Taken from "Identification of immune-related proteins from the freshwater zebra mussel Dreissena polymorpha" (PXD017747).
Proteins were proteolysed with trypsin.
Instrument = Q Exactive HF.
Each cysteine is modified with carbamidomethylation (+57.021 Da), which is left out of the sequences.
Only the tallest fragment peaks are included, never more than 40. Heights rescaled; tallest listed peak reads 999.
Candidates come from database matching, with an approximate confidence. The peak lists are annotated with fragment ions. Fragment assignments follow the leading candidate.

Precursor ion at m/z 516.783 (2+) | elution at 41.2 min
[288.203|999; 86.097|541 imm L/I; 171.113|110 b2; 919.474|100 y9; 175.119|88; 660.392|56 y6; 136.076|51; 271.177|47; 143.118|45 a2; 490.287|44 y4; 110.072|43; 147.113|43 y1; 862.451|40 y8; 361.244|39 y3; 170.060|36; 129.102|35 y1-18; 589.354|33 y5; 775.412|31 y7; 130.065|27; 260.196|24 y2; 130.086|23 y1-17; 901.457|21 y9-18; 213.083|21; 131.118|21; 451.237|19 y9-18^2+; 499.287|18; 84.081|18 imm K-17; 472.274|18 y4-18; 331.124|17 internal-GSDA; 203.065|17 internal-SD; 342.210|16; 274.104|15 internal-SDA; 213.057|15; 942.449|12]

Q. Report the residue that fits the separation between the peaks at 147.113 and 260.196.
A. A gap of 113.083 fits leucine or isoleucine (L/I), residue mass 113.084.

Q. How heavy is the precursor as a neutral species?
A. 1031.551 Da = 2 × (m/z − 1.00728).

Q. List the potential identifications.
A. LGSDAVETLK, very strong, 99%

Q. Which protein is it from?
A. FAS1 domain-containing protein (DPMN_084567, A0A9D3YET0), residues 684 to 693; it is shared, with other genes numbering 1.

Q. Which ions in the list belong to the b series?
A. b2.

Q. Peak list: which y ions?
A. y1, y2, y3, y4, y5, y6, y7, y8 and y9.

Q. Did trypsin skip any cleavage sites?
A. Count: 0.